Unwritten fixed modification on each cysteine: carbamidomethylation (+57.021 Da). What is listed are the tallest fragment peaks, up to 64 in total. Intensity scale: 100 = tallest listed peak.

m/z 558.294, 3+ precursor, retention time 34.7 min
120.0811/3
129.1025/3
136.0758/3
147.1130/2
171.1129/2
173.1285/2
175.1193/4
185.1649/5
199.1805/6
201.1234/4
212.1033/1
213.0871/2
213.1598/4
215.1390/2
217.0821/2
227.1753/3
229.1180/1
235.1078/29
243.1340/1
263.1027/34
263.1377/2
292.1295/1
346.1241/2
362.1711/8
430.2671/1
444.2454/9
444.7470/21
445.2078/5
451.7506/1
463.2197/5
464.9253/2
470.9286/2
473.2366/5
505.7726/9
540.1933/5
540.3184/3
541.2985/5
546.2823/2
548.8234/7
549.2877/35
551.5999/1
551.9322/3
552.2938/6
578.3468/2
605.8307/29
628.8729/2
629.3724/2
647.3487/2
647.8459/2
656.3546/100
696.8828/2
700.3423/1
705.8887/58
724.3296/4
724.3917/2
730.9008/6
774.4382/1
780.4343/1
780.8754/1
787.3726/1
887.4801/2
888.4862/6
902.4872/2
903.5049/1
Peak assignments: 175.1193 is y(1); 505.7726 is y(8)(2+); 549.2877 is y(9)(2+); 605.8307 is y(10)(2+); 656.3546 is y(11)(2+); 705.8887 is y(12)(2+); 470.9286 is y(12)(3+); 263.1027 is b(2); 362.1711 is b(3); 463.2197 is b(4); 647.3487 is y(11)-H2O(2+); 647.8459 is y(11)-NH3(2+); 696.8828 is y(12)-H2O(2+); 445.2078 is b(4)-H2O; 235.1078 is a(2); 552.2938 is precursor-H2O(3+); 173.1285 is internal-VT-CO; 201.1234 is internal-VT; 215.1390 is internal-TI; 120.0811 is immonium F
Peptide call: DFVTISPVQPEERR
Assignment confidence: 0.90
Modifications: none; Matched intensity: 71%; Bonds covered: 6 of 13; Order not shown by the fragments: D1-F2, P7-R13

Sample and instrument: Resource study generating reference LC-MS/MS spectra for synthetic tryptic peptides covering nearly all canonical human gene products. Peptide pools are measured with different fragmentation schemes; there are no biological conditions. Sample conditions: run type: standard. Fragmentation was carried out by HCD. The peptides are synthetic standards.